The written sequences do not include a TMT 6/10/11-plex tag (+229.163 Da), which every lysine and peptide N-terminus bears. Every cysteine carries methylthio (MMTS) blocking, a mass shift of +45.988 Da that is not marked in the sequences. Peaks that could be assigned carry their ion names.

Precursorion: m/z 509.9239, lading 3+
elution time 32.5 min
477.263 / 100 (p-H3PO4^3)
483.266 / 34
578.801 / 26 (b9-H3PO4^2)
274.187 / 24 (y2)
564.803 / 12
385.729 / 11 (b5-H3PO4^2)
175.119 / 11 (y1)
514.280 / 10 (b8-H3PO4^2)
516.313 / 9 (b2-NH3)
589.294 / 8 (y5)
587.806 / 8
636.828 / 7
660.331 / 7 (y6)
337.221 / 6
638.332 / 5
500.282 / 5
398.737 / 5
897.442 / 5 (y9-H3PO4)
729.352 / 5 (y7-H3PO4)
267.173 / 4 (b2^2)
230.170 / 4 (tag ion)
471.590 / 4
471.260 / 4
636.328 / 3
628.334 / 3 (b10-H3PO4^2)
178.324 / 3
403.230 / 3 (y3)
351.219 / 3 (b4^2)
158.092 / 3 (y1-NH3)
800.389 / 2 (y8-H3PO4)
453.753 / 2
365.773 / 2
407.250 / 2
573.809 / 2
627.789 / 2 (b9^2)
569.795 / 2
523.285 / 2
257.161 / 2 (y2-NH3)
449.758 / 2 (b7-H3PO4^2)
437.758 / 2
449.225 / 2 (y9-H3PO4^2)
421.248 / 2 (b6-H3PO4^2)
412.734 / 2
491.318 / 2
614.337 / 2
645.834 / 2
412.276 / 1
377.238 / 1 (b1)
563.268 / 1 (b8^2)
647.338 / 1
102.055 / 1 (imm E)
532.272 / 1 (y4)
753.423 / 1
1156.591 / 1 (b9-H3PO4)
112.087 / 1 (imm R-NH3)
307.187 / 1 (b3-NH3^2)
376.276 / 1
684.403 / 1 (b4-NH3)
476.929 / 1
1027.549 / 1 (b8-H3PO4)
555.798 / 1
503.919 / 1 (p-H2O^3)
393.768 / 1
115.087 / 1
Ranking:
1. FRPAS[Phospho]AGEEVR, 99%
PTMs: phosphorylation on S5; Elemental formula: C60[13C]4H104N18[15N]O22P; Mass error: +3.5 ppm; Explained intensity: 67%; Backbone bonds with an ion: 9 of 10; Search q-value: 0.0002; Precursor neutral mass: 1526.750 Da; Stretches of unproven order: P3-A4

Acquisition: The sample under study is from Mus musculus. Recorded for this sample: strain: C57BL/6J; material: quadriceps muscle; extract: TiO2 phosphopeptide enrichment (acetyl-lysine flow-through); sex: male; mixed groups: young, aged, aged + Corylin, pooled reference. Enzyme used for proteolysis: trypsin. Data acquired on Orbitrap Fusion Lumos.